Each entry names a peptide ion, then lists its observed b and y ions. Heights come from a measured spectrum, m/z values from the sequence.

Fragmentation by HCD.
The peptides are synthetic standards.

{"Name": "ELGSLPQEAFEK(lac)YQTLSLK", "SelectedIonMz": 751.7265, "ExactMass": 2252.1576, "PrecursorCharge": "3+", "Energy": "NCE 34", "mass_to_charge": [147.11,243.13,260.20,347.23,387.19,460.31,500.27,561.36,591.32,689.42,852.48,877.45,1052.60,1181.64,1328.71,1399.75,1528.79], "i": [50,19,22,58,9,24,14,48,8,56,100,14,51,45,32,12,17], "annotation": ["y1","b2","y2","y3","b4","y4","b5","y5","y9++","y6","y7","y14++","y8","y9","y10","y11","y12"]}

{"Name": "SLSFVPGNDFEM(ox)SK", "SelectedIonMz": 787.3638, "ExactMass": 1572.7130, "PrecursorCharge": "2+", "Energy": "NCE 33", "mass_to_charge": [147.11,201.12,234.14,288.16,381.18,435.22,510.22,520.72,534.29,657.29,772.32,886.36,943.38,1040.44,1064.50,1139.50,1286.57,1373.60], "i": [7,28,2,20,5,7,6,19,2,10,3,3,9,100,2,7,2,2], "annotation": ["y1","b2","y2","b3","y3","b4","y4","y9++","b5","y5","y6","y7","y8","y9","b10","y10","y11","y12"]}

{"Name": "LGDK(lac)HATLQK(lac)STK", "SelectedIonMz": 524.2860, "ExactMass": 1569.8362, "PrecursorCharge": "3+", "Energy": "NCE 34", "mass_to_charge": [147.11,171.11,248.16,286.14,312.16,332.19,335.19,347.68,388.73,398.20,486.26,535.31,543.30,623.31,643.36,663.37,694.35,700.87,729.38,776.45,795.40,877.50,908.48,948.54,1036.54,1085.59], "i": [18,10,17,5,19,2,26,5,3,8,1,33,30,11,39,34,5,15,100,25,14,42,4,58,3,22], "annotation": ["y1","b2","y2","b3","b5++","y5++","y3","b6++","y6++","b7++","b4","y4","y9++","b5","y10++","y5","b6","y11++","y12++","y6","b7","y7","b8","y8","b9","y9"]}

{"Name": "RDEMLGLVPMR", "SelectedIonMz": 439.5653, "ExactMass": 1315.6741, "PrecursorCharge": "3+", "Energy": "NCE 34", "mass_to_charge": [175.12,202.11,272.14,306.16,401.18,403.21,502.28,532.22,615.36,645.30,672.39,702.32,785.47,815.41], "i": [60,23,8,15,35,100,28,44,9,6,30,62,6,30], "annotation": ["y1","y3++","b2","y2","b3","y3","y4","b4","y5","b5","y6","b6","y7","b7"]}

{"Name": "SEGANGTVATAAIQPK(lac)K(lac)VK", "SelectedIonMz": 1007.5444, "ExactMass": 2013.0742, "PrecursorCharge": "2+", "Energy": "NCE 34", "mass_to_charge": [147.11,217.08,246.18,274.10,345.14,446.30,743.47,871.52,984.61,1055.65,1126.68,1227.73,1298.77,1397.84,1555.91], "i": [7,7,4,12,5,11,100,9,14,24,23,37,44,18,8], "annotation": ["y1","b2","y2","b3","b4","y3","y5","y6","y7","y8","y9","y10","y11","y12","y14"]}